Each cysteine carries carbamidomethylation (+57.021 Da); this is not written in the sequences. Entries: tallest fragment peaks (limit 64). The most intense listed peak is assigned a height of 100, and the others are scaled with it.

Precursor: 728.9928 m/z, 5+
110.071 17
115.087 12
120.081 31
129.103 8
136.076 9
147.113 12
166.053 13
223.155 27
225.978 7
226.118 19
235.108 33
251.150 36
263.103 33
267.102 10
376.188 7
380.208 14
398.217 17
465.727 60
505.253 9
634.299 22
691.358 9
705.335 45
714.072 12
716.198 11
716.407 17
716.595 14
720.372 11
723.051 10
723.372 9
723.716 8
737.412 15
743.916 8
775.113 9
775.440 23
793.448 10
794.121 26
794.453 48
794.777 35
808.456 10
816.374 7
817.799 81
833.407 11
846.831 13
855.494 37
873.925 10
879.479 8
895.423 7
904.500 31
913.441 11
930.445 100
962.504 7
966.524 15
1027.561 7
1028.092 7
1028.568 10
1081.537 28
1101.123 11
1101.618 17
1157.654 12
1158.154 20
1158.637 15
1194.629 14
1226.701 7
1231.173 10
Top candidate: HIFPPNLERPTLAVVGFIHALGAIM[Oxidation]PQAEMQAR
Est. probability: 0.90
Modified residues: oxidation on M25
Formula: C165H262N46O43S2
Explained intensity: 56%
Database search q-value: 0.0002
Neutral mass: 3639.928 Da
Assignments: {"110.071": "Imm-H", "120.081": "Imm-F", "223.155": "a2", "226.118": "int(PQ)", "251.150": "b2", "380.208": "b3-H2O", "398.217": "b3", "465.727": "y8 2+", "505.253": "y4", "634.299": "y5", "705.335": "y6", "737.412": "b20 3+", "743.916": "b13 2+", "775.113": "b21 3+", "793.448": "b14 2+", "794.121": "b22 3+", "794.453": "b22 3+ isotope", "816.374": "y7-NH3", "817.799": "b23 3+", "833.407": "y7", "855.494": "b24 3+", "904.500": "b25 3+", "930.445": "y8"}

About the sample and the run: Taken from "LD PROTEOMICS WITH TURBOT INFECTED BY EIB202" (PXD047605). organism=Scophthalmus maximus. Protease used: trypsin. Instrument = Q Exactive HF; fragmentation = HCD.